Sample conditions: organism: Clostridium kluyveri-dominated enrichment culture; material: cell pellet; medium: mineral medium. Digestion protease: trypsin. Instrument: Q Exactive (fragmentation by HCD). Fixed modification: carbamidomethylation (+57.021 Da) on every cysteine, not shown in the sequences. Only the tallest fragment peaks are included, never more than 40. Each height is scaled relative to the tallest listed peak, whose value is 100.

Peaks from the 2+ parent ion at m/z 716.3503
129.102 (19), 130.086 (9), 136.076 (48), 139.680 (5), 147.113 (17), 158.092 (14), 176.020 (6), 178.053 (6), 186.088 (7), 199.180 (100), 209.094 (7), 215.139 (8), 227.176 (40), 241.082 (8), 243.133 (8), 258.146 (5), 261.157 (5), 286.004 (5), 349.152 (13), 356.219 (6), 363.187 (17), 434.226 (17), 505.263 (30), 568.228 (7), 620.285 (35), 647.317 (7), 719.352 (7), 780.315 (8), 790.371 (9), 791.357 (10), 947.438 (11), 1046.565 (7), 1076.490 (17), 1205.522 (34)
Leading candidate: LIEENNVDAASEK, 0.99
Mods: none; Elemental formula: C59H98N16O25; Bond coverage: 9 of 12
Explained peaks:
- 147.113: y1
- 363.187: y3
- 434.226: y4
- 505.263: y5
- 620.285: y6
- 719.352: y7
- 947.438: y9
- 1076.490: y10
- 1205.522: y11
- 227.176: b2
- 356.219: b3
- 129.102: y1-H2O
- 130.086: y1-NH3
- 258.146: y2-H2O
- 199.180: a2
- 215.139: internal IE-CO
- 243.133: internal IE